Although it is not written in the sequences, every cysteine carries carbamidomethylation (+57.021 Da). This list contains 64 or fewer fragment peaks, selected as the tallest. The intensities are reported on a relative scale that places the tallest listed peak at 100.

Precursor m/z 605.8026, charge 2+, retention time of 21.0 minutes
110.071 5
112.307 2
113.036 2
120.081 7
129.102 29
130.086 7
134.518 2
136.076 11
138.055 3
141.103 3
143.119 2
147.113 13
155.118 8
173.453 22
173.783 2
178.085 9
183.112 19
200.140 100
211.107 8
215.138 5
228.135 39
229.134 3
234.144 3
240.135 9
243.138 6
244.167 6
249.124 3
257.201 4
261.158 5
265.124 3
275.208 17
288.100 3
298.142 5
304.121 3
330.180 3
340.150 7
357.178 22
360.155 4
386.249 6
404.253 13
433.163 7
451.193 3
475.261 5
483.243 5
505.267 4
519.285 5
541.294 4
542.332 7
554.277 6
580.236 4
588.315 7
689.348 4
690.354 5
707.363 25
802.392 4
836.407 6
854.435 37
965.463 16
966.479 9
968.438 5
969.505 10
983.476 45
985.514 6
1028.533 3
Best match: NLEFTSDEKK
Estimated confidence: 0.99
PTMs: none
Calculated mass: 1209.5877 Da
Precursor error: +2.4 ppm
Intensity explained: 64%
Bond coverage: 7 of 9
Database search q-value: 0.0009
Protein: Nucleotide sugar dehydrogenase (wbtE, D5RFH2)
Precursor neutral mass: 1209.591 Da
Ions assigned:
120.081: imm F
129.102: y1-H2O
130.086: y1-NH3
147.113: y1
200.140: a2
211.107: b2-NH3
228.135: b2
249.124: FT internal
257.201: y2-H2O
275.208: y2
340.150: b3-NH3
357.178: b3
386.249: y3-H2O
404.253: y3
483.243: y8-H2O(2+)
519.285: y4
689.348: y6-H2O
707.363: y6
836.407: y7-H2O
854.435: y7
965.463: y8-H2O
983.476: y8

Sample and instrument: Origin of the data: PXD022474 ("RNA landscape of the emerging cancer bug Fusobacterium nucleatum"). The origin of the sample is Fusobacterium nucleatum subsp. nucleatum ATCC 23726. Sample details: strain: ATCC 23726. The proteins were cleaved with trypsin. Note that the data were acquired on Orbitrap Fusion with HCD fragmentation.